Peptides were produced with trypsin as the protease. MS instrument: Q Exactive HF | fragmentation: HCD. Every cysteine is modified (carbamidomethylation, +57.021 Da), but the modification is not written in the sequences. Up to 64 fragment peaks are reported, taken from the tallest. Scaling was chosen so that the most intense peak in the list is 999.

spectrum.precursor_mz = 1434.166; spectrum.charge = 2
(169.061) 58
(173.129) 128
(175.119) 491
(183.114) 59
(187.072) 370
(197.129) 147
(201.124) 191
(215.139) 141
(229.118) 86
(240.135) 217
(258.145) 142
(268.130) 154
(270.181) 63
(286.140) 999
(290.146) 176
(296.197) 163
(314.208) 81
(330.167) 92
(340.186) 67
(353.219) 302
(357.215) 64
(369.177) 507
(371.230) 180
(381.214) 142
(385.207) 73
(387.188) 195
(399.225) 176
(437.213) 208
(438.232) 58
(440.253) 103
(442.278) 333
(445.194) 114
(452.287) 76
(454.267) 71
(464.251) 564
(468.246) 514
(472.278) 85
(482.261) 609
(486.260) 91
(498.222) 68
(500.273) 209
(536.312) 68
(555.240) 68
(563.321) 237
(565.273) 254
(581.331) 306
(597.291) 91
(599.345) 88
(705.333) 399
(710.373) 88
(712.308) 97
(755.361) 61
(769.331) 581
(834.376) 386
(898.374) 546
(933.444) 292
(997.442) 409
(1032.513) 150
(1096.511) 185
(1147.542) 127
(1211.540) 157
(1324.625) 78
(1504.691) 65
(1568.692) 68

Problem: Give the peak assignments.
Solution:
175.119  y1
290.146  y2
437.213  y3
565.273  y4
712.308  y5
769.331  y6
898.374  y7
997.442  y8
1096.511  y9
1211.540  y10
1324.625  y11
1568.692  y13
187.072  b2
286.140  b3
399.225  b4
500.273  b5
599.345  b6
705.333  y6-CH4SO
834.376  y7-CH4SO
933.444  y8-CH4SO
1032.513  y9-CH4SO
1147.542  y10-CH4SO
1504.691  y13-CH4SO
169.061  b2-H2O
268.130  b3-H2O
381.214  b4-H2O
482.261  b5-H2O
581.331  b6-H2O
710.373  b7-H2O
258.145  a3
371.230  a4
472.278  a5
173.129  int. TV-CO
183.114  int. TV-H2O
197.129  int. IT-H2O
201.124  int. TV
215.139  int. IT
229.118  int. VE
270.181  int. GVI
296.197  int. VIT-H2O
314.208  int. VIT
330.167  int. TVE
385.207  int. VVEG
445.194  int. TVED

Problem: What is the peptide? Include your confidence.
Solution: EGVITVEDGTGLQDELDVVEGM[+15.9949]QFDR
How sure: firm, 99%
Not ruled out: none

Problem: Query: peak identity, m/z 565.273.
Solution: Identity of m/z 565.273: y4 - the last 4 residues (QFDR), charge 1+.

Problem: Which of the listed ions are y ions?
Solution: y1, y2, y3, y4, y5, y6, y7, y8, y9, y10, y11 and y13.